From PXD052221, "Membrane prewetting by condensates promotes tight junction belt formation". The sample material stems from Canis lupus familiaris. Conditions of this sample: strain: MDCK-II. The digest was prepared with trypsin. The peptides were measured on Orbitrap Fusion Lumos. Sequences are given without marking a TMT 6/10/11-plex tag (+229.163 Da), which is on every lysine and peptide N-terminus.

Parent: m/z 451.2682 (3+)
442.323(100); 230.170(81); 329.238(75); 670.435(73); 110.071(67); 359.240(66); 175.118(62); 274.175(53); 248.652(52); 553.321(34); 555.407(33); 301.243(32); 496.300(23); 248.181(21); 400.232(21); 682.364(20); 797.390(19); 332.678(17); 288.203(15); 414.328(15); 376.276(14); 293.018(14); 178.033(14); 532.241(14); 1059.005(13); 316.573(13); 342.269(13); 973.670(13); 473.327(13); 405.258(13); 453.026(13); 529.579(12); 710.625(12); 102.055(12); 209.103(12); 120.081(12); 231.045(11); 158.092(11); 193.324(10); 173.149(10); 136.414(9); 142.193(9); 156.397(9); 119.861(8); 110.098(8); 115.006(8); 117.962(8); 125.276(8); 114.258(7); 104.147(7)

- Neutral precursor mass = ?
  A neutral mass of 1350.783 Da follows from (m/z − 1.00728) × 3.

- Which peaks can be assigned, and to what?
  175.118: y1, 288.203: y2, 359.240: y3, 496.300: y4, 248.652: y4^2, 553.321: y5, 682.364: y6, 797.390: y7, 329.238: b1, 442.323: b2, 555.407: b3, 670.435: b4, 158.092: y1-NH3, 332.678: y6-H2O^2, 301.243: a1, 414.328: a2, 209.103: HA internal, 102.055: imm. E, 110.071: imm. H, 230.170: whole tag

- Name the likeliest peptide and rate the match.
  VILDEGHAIR
Probability: 99%

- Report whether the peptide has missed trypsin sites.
  No.

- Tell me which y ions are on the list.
  y1, y2, y3, y4, y5, y6 and y7.